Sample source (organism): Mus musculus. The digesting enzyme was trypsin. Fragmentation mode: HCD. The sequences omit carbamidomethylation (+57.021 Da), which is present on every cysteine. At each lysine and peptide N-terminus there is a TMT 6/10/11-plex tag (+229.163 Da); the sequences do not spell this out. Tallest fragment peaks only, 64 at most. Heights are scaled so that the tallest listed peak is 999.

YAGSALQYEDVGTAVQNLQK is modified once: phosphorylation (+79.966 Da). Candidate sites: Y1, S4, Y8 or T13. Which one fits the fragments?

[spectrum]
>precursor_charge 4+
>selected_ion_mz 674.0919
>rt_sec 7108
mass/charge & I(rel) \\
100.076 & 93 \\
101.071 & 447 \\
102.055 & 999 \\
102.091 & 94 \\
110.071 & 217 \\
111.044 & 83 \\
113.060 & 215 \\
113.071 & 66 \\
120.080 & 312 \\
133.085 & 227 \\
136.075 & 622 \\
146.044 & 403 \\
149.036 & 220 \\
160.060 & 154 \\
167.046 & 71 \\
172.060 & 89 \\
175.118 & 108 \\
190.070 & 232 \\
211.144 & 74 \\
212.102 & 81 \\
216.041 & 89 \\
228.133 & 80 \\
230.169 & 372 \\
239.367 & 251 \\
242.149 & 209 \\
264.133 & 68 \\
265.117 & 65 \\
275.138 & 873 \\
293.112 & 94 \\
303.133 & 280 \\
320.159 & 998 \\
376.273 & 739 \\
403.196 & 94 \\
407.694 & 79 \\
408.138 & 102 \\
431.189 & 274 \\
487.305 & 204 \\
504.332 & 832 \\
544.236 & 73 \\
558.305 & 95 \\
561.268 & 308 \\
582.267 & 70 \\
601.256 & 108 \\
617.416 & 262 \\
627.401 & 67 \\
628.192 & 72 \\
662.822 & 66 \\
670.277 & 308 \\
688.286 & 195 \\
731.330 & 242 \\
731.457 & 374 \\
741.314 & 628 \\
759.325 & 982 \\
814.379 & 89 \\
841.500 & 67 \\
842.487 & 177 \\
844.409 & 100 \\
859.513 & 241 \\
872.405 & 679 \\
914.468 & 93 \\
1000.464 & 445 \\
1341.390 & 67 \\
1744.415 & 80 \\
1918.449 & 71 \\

Fits Y1, not S4: b2 at 544.236 and b3 at 601.256. Checked against b5 at 759.325, b6 at 872.405 and b7 at 1000.464: Y1 fits, no fit for Y8. Ion(s) b5 at 759.325, b6 at 872.405 and b7 at 1000.464: match for Y1, no match for T13. The residue carrying it is Y1: Y[+79.9663]AGSALQYEDVGTAVQNLQK.

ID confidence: 99%
Peak annotations: y1 +K 376.273, y2 +Q 504.332, y3 +L 617.416, y4 +N 731.457, y5 +Q 859.513, b2 +Y[+79.9663]A 544.236, b3 +G 601.256, b4 +S 688.286, b5 +A 759.325, b6 +L 872.405, b7 +Q 1000.464, y2-NH3 487.305, y5-NH3 842.487, b4-H2O 670.277, b5-H2O 741.314, a5 731.330, a6 844.409, internal-VQ 228.133, internal-LQ 242.149, internal-YE-CO 265.117, internal-YE 293.112, internal-YED 408.138, immonium Q 101.071, immonium E 102.055, immonium Y 136.075, immonium Y(ph) 216.041, tag ion 230.169